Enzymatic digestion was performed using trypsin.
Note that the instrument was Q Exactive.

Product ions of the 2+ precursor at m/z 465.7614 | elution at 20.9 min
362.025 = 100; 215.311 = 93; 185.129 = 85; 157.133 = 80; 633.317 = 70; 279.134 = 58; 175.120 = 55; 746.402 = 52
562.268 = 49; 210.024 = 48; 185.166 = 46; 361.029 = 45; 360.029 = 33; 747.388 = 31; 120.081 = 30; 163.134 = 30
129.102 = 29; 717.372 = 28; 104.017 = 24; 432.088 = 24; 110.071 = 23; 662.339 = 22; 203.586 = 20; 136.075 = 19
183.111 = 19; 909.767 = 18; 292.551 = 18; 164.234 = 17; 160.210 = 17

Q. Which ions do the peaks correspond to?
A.
175.120 → y1+
633.317 → y5+
746.402 → y6+
185.129 → b2+
157.133 → a2+
110.071 → imm(H)
136.075 → imm(Y)

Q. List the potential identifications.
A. ALLASYHR 99%

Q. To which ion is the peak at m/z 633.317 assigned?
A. m/z 633.317 is y5+: the last 5 residues (ASYHR), charge 1+.